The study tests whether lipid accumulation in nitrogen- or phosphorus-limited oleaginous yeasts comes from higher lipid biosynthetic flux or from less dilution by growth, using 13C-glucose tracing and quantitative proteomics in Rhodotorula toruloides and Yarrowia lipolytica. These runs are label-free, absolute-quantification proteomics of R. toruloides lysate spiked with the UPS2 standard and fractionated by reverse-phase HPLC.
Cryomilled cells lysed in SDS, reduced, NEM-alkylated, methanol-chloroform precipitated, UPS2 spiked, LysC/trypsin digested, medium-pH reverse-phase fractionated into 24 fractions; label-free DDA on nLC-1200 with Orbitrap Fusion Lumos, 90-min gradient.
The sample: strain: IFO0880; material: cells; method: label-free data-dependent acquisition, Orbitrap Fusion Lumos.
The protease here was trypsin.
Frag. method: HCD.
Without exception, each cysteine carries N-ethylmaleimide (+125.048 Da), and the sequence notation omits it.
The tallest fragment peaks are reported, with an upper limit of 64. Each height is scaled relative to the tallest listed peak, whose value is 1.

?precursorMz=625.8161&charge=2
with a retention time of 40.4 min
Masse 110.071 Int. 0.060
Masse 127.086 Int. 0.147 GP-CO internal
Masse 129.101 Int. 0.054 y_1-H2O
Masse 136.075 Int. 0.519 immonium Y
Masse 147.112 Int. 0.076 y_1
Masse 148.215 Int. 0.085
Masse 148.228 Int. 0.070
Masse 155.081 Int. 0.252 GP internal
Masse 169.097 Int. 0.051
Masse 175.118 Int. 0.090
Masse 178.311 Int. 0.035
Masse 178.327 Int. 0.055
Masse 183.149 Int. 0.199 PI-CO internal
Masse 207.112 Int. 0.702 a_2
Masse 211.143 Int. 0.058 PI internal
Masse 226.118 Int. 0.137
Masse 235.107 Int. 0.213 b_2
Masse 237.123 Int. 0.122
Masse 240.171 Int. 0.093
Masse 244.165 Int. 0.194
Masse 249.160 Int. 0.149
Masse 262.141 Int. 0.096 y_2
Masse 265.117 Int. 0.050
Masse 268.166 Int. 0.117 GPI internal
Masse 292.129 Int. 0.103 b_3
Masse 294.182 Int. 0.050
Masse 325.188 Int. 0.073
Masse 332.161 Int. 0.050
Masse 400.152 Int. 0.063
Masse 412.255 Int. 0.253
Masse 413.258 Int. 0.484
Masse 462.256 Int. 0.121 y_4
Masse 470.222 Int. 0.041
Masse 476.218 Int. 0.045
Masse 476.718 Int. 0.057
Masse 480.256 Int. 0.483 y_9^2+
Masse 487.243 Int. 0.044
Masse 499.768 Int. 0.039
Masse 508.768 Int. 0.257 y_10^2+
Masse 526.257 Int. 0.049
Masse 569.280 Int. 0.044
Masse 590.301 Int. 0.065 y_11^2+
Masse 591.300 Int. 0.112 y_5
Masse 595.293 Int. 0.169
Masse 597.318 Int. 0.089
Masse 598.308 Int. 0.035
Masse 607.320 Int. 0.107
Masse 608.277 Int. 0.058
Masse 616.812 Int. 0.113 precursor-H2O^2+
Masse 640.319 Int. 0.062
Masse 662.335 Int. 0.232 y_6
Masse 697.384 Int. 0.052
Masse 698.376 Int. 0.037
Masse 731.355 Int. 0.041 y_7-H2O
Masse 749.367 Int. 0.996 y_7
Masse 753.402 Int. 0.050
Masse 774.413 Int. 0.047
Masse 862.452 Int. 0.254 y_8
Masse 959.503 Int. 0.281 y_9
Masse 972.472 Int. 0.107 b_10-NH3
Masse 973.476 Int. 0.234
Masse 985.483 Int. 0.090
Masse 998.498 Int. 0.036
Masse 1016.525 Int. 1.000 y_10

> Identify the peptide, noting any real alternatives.
AYGPISAQ(+0.98)TVDK
Probability: 99%

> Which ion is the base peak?
m/z 1016.525 corresponds to y_10, i.e. the last 10 residues (GPISAQTVDK), charge 1+.

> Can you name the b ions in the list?
b2 and b3.

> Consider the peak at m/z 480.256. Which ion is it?
m/z 480.256 is y_9^2+: the last 9 residues (PISAQTVDK), charge 2+.

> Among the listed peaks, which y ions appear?
y1, y2, y4, y5, y6, y7, y8, y9, y10 and y11.